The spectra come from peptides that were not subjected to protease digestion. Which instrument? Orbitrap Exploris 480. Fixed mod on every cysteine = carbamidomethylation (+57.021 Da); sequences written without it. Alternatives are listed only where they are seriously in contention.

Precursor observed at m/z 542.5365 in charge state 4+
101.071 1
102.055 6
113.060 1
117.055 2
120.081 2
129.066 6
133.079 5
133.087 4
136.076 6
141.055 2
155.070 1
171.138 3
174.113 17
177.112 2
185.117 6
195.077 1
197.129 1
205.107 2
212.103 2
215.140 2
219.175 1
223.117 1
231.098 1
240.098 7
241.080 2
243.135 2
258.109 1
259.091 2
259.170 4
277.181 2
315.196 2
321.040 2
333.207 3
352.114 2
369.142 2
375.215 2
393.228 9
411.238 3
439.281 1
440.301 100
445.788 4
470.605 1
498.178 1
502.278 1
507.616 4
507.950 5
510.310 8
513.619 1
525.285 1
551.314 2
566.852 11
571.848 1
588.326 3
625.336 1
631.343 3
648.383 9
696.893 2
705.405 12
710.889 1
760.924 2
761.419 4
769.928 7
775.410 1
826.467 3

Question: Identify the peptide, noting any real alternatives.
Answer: EQEELENYIEHVLLRRP 99%

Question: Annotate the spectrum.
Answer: {"imm. Q": 101.071, "a1": 102.055, "imm. Y": 136.076, "b2-H2O": 240.098, "b2-NH3": 241.080, "b2": 258.109, "b3-H2O": 369.142, "y7²⁺": 445.788, "y11³⁺": 470.605, "y8²⁺": 510.310, "y12³⁺": 513.619, "y13³⁺": 551.314, "y9²⁺": 566.852, "y10²⁺": 648.383, "y11-NH3²⁺": 696.893, "y11²⁺": 705.405, "y12-H2O²⁺": 760.924, "y12-NH3²⁺": 761.419, "y12²⁺": 769.928, "y13²⁺": 826.467}

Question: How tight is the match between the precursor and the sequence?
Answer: theoretical_mz=542.5340; error=+4.6 ppm.